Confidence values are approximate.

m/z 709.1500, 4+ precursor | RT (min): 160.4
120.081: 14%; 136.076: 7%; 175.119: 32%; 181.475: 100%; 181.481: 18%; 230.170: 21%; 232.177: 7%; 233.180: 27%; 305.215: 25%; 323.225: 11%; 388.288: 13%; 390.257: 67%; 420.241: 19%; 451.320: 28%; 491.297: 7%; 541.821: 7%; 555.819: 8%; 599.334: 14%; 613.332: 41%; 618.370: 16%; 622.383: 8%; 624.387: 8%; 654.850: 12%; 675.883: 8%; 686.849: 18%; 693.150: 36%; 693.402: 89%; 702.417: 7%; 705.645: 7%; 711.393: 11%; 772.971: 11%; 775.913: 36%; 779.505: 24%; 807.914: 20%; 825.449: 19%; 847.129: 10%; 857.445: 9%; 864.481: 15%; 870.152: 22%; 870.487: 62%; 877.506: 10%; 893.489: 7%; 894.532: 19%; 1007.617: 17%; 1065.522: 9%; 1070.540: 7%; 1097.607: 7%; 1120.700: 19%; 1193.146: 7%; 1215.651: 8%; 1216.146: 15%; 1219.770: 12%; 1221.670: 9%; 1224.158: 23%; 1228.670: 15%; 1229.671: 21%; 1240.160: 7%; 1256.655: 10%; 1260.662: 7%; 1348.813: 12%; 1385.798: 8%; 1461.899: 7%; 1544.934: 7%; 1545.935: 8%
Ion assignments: {"175.119": "y1", "779.505": "y4", "390.257": "y4^2", "894.532": "y5", "1007.617": "y6", "1120.700": "y7", "1219.770": "y8", "1348.813": "y9", "1461.899": "y10", "420.241": "b1", "491.297": "b3^2", "555.819": "b4^2", "613.332": "b5^2", "686.849": "b6^2", "807.914": "b8^2", "857.445": "b9^2", "877.506": "y5-NH3", "1544.934": "y11-CH4SO", "693.150": "precursor-CH4SO^4", "305.215": "whole tag", "693.402": "precursor-CH4SO^4 iso1", "1545.935": "y11-CH4SO iso1"}
Likeliest peptide: [TMTpro]-DK[TMTpro]EEDM[Oxidation]LEVLLDATK[TMTpro]R (prob. 0.99)
PTMs: a TMTpro tag on the N-terminus, a TMTpro tag on K2, oxidation on M6 and a TMTpro tag on K15
Elemental formula: C104[13C]21H212N24[15N]6O40S
Error: -0.5 ppm
Share of listed intensity explained: 43%
Bonds covered: 12 of 15
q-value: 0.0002
Protein match: Tenascin-R (Tnr, Q8BYI9)
Protein positions: 812-827

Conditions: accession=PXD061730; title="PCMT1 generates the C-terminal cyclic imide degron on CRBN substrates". Species in the dataset: Homo sapiens and Mus musculus. Sample conditions: run type: fraction series; material: hippocampus; tmt channels: wild type and Crbn knockout mice (4 each); fraction: 10. Proteins were subjected to digestion with trypsin. MS/MS on Orbitrap Eclipse, fragmentation by HCD.